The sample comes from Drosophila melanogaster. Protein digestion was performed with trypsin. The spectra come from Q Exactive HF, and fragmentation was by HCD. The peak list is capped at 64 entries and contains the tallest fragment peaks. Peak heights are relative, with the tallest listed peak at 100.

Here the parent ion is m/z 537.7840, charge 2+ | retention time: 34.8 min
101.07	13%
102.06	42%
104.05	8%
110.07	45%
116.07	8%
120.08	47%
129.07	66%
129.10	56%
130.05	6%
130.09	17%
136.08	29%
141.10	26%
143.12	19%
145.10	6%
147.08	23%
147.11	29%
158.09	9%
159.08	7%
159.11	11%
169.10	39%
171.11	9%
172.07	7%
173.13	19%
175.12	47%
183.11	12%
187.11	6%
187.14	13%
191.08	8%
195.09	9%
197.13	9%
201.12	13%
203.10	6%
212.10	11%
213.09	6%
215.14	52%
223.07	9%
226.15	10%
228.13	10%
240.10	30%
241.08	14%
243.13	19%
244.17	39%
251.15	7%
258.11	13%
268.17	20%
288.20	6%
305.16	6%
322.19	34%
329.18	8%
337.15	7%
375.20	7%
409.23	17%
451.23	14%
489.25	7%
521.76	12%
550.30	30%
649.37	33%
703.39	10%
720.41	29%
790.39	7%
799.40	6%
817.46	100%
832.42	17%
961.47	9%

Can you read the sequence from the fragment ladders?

The uncharged mass of the precursor at m/z 537.7840 (2+) is 1073.553 Da.

Beginning at water plus a proton (19.018), read the y ions from the C-terminus:
y1 147.11: +128.09 = K
y2 244.17: +97.06 = P
y3 375.20: +131.03 = M
y4 489.25: +114.05 = N
y6 703.39: +214.14 = possibly L/I + T (order not shown)
y7 832.42: +129.03 = E
y8 961.47: +129.05 = E
Gap from the last y ion to MH+: 113.09 = L/I

Sequence with mass gaps: LEE[gap 214.14]NMPK. I and L are not distinguished.

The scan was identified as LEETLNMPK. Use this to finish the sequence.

TL accounts for the 214.14 gap (calc. 214.132).
Whole peptide: calculated 1073.543 Da, measured 1073.553.

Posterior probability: 90%
Fragment assignments:
ion	m/z
imm E	102.06
imm M	104.05
y1-H2O	129.10
y1-NH3	130.09
y1	147.11
a2	215.14
y2-H2O	226.15
b2	243.13
y2	244.17
y3	375.20
y4	489.25
y6	703.39
y7	832.42
y8	961.47